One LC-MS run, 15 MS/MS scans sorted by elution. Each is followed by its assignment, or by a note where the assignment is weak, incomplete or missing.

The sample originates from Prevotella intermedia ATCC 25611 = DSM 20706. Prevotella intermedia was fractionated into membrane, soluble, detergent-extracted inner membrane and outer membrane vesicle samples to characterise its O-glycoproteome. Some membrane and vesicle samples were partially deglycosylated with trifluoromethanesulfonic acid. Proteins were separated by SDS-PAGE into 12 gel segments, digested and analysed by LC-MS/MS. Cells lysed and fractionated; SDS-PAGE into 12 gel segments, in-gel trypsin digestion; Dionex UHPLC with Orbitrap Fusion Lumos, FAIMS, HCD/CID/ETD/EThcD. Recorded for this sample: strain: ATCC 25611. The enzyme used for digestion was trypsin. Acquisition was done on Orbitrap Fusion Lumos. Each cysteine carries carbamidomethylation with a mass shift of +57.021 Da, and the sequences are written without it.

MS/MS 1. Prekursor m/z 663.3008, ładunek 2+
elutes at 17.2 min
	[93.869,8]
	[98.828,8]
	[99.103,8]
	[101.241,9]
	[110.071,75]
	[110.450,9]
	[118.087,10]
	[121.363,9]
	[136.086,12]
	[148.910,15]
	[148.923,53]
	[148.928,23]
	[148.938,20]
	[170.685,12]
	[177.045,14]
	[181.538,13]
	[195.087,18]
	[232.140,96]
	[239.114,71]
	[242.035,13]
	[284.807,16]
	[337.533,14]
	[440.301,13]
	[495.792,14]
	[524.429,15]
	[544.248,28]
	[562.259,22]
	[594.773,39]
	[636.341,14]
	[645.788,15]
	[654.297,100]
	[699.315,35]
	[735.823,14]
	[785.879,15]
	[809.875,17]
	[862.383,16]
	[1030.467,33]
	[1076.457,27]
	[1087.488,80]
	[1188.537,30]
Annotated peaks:
232.140 y2
562.259 y5
699.315 y6
862.383 y7
1030.467 y9
1087.488 y10
544.248 y10++
1188.537 y11
594.773 y11++
239.114 b2
1076.457 b10-H2O
654.297 precursor-H2O++
110.071 imm. H
What it could be:
1. HTGPAYHTNN(+0.98)GR, probability 98%
Calculated monoisotopic mass: 1324.5909 Da
Measured neutral mass: 1324.587 Da

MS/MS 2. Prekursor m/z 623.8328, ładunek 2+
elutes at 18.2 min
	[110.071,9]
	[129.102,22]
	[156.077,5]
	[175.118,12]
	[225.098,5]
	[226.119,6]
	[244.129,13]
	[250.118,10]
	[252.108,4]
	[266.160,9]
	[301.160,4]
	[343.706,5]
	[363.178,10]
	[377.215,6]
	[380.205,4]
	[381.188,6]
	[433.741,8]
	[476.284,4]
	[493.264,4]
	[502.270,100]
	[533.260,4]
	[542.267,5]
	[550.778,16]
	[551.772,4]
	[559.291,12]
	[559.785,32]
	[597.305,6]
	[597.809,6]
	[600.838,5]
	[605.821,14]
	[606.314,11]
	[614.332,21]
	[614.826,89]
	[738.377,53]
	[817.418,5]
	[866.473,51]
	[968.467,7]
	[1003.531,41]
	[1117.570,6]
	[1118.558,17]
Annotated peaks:
175.118 y1
377.215 y3
476.284 y4
738.377 y6
866.473 y7
433.741 y7++
1003.531 y8
502.270 y8++
1118.558 y9
559.785 y9++
244.129 b2
381.188 b3
493.264 y8-H2O++
550.778 y9-H2O++
226.119 b2-H2O
363.178 b3-H2O
614.826 precursor-H2O++
266.160 internal HK
110.071 imm. H
What it could be:
1. KN(+0.98)HKDFVTTR, probability 98%
Calculated monoisotopic mass: 1245.6466 Da
Species: Prevotella intermedia
Measured neutral mass: 1245.651 Da

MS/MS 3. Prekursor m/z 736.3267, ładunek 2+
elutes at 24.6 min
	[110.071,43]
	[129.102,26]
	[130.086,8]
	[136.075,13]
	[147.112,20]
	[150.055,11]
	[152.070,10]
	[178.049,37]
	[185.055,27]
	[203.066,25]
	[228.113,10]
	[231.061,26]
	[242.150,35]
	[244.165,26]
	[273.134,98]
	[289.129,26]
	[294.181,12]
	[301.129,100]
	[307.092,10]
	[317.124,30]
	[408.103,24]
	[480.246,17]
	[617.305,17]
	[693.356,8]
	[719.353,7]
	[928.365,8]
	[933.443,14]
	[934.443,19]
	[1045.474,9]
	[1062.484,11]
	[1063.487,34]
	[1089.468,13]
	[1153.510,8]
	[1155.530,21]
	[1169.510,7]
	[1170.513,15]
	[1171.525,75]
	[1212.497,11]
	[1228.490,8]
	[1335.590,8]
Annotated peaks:
147.112 y1
244.165 y2
693.356 y7
1171.525 y11
301.129 b2
1228.490 b11
129.102 y1-H2O
130.086 y1-NH3
1153.510 y11-H2O
273.134 a2
185.055 internal SD-H2O
203.066 internal SD
110.071 imm. H
136.075 imm. Y
What it could be:
1. HYP(+15.99)YSDGTGYAPK, probability 35%
2. anything else, probability 65%
Measured neutral mass: 1470.639 Da

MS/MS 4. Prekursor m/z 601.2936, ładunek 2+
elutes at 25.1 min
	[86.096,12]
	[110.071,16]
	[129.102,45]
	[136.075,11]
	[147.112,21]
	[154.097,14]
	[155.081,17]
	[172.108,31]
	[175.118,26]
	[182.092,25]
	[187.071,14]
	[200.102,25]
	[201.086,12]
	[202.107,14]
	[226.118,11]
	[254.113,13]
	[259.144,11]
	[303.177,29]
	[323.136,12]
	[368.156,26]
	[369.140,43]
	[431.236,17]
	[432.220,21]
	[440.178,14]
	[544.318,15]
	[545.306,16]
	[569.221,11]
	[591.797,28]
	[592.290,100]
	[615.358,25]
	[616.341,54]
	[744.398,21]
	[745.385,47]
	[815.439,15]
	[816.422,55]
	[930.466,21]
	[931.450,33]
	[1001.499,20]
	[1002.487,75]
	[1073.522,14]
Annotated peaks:
175.118 y1
303.177 y2
432.220 y3
545.306 y4
616.341 y5
745.385 y6
816.422 y7
931.450 y8
1002.487 y9
1073.522 y10
200.102 b2
182.092 b2-H2O
254.113 b3-NH3
368.156 b4-H2O
369.140 b4-NH3
440.178 b5-NH3
569.221 b6-NH3
172.108 a2
592.290 precursor-H2O++
187.071 internal AD
201.086 internal AE
86.096 imm. L/I
What it could be:
1. QAADAEALQ(+0.98)QR, probability 90%
2. QAADAEALQQ(+0.98)R, probability 5%
Calculated monoisotopic mass: 1200.5735 Da
Measured neutral mass: 1200.573 Da

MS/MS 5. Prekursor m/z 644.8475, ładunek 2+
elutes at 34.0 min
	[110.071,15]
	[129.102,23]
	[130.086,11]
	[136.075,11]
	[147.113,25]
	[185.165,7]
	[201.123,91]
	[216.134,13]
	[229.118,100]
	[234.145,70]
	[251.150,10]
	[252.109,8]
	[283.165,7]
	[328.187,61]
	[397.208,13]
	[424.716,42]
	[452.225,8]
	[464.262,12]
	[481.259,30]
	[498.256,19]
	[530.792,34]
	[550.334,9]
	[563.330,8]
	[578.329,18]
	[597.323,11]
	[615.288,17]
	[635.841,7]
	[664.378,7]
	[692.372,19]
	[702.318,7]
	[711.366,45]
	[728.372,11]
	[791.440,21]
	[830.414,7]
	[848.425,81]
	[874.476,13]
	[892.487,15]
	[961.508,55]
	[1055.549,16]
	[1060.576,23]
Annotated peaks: -
What it could be: none found
Measured neutral mass: 1287.680 Da

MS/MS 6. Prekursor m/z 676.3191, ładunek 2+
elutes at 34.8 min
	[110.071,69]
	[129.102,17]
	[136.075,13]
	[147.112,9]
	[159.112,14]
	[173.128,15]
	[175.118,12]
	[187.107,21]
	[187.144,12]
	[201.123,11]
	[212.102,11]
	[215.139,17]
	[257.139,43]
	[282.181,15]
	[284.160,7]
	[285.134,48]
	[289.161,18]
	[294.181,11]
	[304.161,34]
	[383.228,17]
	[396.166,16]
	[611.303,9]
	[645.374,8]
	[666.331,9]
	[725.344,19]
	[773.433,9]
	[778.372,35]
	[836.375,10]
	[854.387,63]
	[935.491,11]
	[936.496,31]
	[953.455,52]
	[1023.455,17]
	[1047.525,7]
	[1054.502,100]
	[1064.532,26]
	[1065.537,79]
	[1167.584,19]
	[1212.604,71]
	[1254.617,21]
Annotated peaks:
175.118 y1
304.161 y2
778.372 y6
1023.455 y8
212.102 b3-H2O
136.075 imm. Y
What it could be:
1. AASVNMPYVN(+0.98)ER, probability 75%
2. anything else, probability 25%
Measured neutral mass: 1350.624 Da

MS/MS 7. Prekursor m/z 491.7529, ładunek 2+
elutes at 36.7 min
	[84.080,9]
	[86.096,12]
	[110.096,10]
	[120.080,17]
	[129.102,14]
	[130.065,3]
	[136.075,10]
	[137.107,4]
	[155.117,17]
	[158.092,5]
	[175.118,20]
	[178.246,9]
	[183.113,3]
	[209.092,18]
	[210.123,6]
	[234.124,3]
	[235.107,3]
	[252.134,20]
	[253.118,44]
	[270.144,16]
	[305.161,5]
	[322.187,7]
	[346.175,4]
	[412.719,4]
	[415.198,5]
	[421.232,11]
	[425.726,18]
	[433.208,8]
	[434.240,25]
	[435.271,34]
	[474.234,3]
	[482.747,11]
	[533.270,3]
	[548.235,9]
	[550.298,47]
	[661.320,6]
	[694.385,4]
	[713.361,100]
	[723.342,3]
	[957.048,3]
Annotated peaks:
175.118 y1
322.187 y2
435.271 y3
550.298 y4
713.361 y5
421.232 y6++
270.144 b2
433.208 b3
548.235 b4
661.320 b5
158.092 y1-NH3
305.161 y2-NH3
533.270 y4-NH3
412.719 y6-NH3++
252.134 b2-H2O
253.118 b2-NH3
415.198 b3-H2O
482.747 precursor-H2O++
84.080 imm. K-NH3
86.096 imm. L/I
120.080 imm. F
136.075 imm. Y
What it could be:
1. (+26.02)-DKYDIFR, probability 90%
Calculated monoisotopic mass: 981.4920 Da
Measured neutral mass: 981.491 Da

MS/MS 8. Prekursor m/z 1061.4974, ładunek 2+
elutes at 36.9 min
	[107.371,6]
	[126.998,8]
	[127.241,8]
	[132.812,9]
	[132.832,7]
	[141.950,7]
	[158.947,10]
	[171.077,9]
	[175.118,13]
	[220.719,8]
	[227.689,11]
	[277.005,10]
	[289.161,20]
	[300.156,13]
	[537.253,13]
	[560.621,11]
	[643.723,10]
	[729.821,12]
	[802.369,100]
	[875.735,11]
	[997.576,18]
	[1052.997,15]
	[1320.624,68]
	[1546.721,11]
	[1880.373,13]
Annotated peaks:
175.118 y1
289.161 y2
802.369 y7
537.253 y9++
300.156 b3
1320.624 b12
1546.721 b14
What it could be:
1. GVE(+14.02)VGYMLADRDPETGENR, probability 40%
2. anything else, probability 60%
Measured neutral mass: 2120.980 Da

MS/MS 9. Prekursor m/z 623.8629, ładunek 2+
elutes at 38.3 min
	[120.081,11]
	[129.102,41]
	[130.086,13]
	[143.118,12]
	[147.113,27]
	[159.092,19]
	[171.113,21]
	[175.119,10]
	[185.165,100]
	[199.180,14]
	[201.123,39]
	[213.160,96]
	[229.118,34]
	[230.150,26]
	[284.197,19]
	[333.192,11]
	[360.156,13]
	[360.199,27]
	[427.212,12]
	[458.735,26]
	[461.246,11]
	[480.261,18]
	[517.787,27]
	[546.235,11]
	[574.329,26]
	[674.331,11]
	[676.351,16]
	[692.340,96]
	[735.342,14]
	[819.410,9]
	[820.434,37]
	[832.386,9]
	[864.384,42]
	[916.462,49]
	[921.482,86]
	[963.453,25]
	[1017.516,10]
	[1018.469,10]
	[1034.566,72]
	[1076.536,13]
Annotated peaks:
147.113 y1
333.192 y2
480.261 y3
692.340 y5
820.434 y6
921.482 y7
461.246 y7++
1034.566 y8
517.787 y8++
574.329 y9++
213.160 b2
129.102 y1-H2O
130.086 y1-NH3
674.331 y5-H2O
185.165 a2
230.150 internal TK
360.156 internal PDF
546.235 internal PDFW
120.081 imm. F
159.092 imm. W
What it could be:
1. VLITKPDFWK, probability 99%
Calculated monoisotopic mass: 1245.7121 Da
Measured neutral mass: 1245.711 Da
Peptide ends: one end was not made by the enzyme

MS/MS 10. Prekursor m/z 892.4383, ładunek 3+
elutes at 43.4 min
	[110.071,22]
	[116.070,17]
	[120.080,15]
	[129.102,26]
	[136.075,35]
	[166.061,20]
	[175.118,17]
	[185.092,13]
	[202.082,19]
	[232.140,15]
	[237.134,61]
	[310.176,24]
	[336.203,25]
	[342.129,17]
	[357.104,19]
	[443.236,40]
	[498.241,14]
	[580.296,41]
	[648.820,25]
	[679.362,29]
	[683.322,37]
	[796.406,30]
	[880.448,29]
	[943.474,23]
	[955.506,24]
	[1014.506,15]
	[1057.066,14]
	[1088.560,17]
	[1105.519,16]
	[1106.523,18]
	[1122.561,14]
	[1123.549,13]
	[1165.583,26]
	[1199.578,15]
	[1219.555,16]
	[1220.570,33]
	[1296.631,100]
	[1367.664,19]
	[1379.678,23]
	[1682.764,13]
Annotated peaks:
175.118 y1
443.236 y4
580.296 y5
679.362 y6
955.506 y8
1199.578 y10
1296.631 y11
648.820 y11++
1367.664 y12
1682.764 y15
237.134 b2
336.203 b3
880.448 b9
1165.583 b12
1379.678 b14
342.129 internal PED
110.071 imm. H
136.075 imm. Y
What it could be:
1. VHVGSALTDLGDE(+14.02)APEDYIVHGPNR, probability 85%
2. anything else, probability 15%
Calculated monoisotopic mass: 2674.2987 Da
Species: Prevotella intermedia
Measured neutral mass: 2674.293 Da

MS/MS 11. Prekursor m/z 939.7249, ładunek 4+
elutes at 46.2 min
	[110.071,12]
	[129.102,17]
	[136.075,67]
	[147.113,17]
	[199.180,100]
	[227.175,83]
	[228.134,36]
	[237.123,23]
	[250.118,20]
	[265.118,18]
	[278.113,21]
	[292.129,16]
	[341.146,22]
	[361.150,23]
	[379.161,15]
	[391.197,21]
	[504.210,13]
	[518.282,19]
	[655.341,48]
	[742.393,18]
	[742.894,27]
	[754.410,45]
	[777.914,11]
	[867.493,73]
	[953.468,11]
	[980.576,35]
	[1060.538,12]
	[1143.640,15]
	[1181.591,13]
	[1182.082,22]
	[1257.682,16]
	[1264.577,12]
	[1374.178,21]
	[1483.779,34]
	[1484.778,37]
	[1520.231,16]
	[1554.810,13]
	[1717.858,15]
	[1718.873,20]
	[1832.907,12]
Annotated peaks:
147.113 y1
518.282 y4
655.341 y5
754.410 y6
867.493 y7
980.576 y8
1143.640 y9
1257.682 y10
1483.779 y12
742.393 y12++
1554.810 y13
777.914 y13++
1832.907 y15
1374.178 y24++
227.175 b2
129.102 y1-H2O
199.180 a2
228.134 internal LN
237.123 internal YT-CO
250.118 internal NY-CO
265.118 internal YT
278.113 internal NY
292.129 internal YQ
341.146 internal PEN
361.150 internal NYT-H2O
379.161 internal NYT
391.197 internal LNY
504.210 internal PENY
110.071 imm. H
136.075 imm. Y
742.894 y12++ M+1
1484.778 y12 M+1
What it could be:
1. LILNYTYQGQTANE(+14.02)GTK(+14.02)DYAPENYIIVHELEK, probability 25%
2. LILNYTYQGQTANE(+14.02)GTKD(+14.02)YAPENYIIVHELEK, probability 10%
3. anything else, probability 65%
Measured neutral mass: 3754.870 Da

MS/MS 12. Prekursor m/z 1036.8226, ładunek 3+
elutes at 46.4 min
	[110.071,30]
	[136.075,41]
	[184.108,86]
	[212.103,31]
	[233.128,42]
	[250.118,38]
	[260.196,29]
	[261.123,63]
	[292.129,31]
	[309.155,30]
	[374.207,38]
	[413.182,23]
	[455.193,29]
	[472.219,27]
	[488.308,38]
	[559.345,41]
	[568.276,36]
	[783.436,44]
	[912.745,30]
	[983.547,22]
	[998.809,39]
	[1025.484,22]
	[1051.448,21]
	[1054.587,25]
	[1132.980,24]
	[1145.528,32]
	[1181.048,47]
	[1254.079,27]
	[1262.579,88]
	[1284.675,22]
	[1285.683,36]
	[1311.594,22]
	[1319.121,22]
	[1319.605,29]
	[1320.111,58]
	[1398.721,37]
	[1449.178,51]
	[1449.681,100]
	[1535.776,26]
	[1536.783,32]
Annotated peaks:
260.196 y2
488.308 y4
559.345 y5
783.436 y7
983.547 y9
1054.587 y10
1284.675 y12
1398.721 y13
1535.776 y14
1145.528 y20++
1181.048 y21++
1262.579 y22++
1319.121 y23++
1449.178 y25++
998.809 y26+++
212.103 b2
309.155 b3
472.219 b4
292.129 b3-NH3
455.193 b4-NH3
568.276 b5-NH3
184.108 a2
233.128 internal PY-CO
261.123 internal PY
374.207 internal PYL
110.071 imm. H
136.075 imm. Y
1449.681 y25++ M+1
1536.783 y14 M+1
What it could be:
1. NPPYLYAMSYNQMHNSE(+14.02)ATVSHALDIK, probability 85%
2. anything else, probability 15%
Calculated monoisotopic mass: 3107.4481 Da
Measured neutral mass: 3107.446 Da

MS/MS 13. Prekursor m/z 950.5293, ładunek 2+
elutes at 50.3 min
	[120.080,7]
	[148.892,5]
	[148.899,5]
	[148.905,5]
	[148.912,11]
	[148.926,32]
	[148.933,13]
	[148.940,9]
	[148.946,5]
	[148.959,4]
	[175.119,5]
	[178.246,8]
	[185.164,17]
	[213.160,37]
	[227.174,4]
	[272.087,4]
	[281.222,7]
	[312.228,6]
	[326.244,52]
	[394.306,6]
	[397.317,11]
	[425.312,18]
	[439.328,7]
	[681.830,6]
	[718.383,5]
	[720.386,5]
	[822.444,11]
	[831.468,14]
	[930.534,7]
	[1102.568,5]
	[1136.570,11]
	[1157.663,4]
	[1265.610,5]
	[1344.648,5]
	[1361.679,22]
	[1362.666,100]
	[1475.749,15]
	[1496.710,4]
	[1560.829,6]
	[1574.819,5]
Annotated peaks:
175.119 y1
822.444 y7
1136.570 y10
1265.610 y11
1362.666 y12
681.830 y12++
1475.749 y13
1574.819 y14
213.160 b2
326.244 b3
425.312 b4
1344.648 y12-H2O
185.164 a2
397.317 a4
227.174 internal LL
439.328 internal LLVL
What it could be:
1. VLLVLPEAQN(+0.98)NVYLSAR, probability 75%
2. VLLVLPEAQ(+0.98)NNVYLSAR, probability 20%
Species: Prevotella intermedia
Measured neutral mass: 1899.044 Da

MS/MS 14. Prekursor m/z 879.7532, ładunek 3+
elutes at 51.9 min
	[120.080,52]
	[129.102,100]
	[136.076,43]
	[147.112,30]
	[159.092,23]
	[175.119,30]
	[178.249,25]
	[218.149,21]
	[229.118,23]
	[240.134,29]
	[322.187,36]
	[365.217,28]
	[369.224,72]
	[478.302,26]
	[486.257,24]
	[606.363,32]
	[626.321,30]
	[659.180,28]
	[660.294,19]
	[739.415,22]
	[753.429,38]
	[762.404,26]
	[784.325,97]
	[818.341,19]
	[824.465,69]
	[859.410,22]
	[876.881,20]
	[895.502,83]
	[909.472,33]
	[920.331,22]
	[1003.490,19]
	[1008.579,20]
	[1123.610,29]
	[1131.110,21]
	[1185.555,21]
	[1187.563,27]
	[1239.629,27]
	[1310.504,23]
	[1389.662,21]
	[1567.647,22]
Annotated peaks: -
What it could be: none found
Measured neutral mass: 2636.238 Da

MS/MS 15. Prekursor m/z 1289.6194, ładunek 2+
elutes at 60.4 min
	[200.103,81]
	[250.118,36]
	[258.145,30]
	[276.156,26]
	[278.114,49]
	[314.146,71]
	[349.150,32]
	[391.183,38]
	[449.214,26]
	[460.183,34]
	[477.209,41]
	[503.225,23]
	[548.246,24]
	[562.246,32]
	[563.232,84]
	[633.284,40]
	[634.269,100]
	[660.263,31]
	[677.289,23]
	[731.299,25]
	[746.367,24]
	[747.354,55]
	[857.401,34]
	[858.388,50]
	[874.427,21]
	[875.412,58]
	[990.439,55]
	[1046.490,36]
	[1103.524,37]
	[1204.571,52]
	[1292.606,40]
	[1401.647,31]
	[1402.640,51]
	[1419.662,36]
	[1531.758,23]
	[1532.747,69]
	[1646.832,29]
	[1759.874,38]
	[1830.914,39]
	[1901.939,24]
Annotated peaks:
276.156 y2
391.183 y3
563.232 y5
634.269 y6
747.354 y7
875.412 y8
990.439 y9
1103.524 y10
1204.571 y11
1419.662 y13
1532.747 y14
1759.874 y16
1830.914 y17
1901.939 y18
200.103 b2
314.146 b3
477.209 b4
548.246 b5
677.289 b6
1046.490 b10
258.145 y2-H2O
857.401 y8-H2O
858.388 y8-NH3
1401.647 y13-H2O
1402.640 y13-NH3
460.183 b4-NH3
660.263 b6-NH3
731.299 b7-NH3
449.214 a4
250.118 internal NY-CO
278.114 internal NY
349.150 internal NYA
What it could be:
1. AQNYAEAANLLQSTLDQLAGN(+0.98)DEK, probability 98%
Calculated monoisotopic mass: 2577.2195 Da
Measured neutral mass: 2577.224 Da